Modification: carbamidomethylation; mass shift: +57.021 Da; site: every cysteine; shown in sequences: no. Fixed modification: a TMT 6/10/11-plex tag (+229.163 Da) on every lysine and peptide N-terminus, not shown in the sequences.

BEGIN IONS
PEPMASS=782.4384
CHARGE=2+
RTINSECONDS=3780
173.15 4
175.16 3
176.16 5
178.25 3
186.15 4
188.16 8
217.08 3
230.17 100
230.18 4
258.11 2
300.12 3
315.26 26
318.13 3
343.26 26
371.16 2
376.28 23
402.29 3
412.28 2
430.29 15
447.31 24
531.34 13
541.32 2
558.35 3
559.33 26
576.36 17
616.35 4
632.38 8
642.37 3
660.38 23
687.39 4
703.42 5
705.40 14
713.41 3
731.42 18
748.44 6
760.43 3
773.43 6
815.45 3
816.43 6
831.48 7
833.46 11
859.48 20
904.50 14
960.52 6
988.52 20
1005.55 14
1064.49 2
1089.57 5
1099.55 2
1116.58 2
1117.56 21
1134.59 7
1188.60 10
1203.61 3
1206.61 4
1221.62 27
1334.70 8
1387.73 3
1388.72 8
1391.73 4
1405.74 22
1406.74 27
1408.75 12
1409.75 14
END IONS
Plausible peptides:
* ISETAQEEAK, secure, 99%
Mods: only the fixed ones
Theoretical neutral mass: 1562.8557 Da
Share of listed intensity explained: 79%
Protein match: DNA topoisomerase 1 (topA, B8FRH3)
Location: 306-315
Order not shown by the fragments: none
Matched peaks:
217.08 internal SE
230.17 whole tag
258.11 internal QE
300.12 internal SET-H2O
315.26 a1
318.13 internal SET
343.26 b1
376.28 y1
402.29 a2
412.28 b2-H2O
430.29 b2
447.31 y2
531.34 a3
541.32 b3-H2O
558.35 y3-H2O
559.33 b3
576.36 y3
632.38 a4
642.37 b4-H2O
660.38 b4
687.39 y4-H2O
703.42 a5
705.40 y4
713.41 b5-H2O
731.42 b5
773.43 precursor-H2O²⁺
815.45 y5-H2O
816.43 y5-NH3
831.48 a6
833.46 y5
859.48 b6
904.50 y6
960.52 a7
988.52 b7
1005.55 y7
1089.57 a8
1099.55 b8-H2O
1116.58 y8-H2O
1117.56 b8
1134.59 y8
1188.60 b9
1203.61 y9-H2O
1221.62 y9

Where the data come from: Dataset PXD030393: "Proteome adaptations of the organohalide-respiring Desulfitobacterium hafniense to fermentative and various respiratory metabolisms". Source organism: Desulfitobacterium hafniense DCB-2. The sample: strain: DCB-2; material: cells; extract: OFF-Gel peptide fraction; fraction: 01. Proteins were subjected to digestion with trypsin. Acquired on Orbitrap Fusion Lumos with HCD.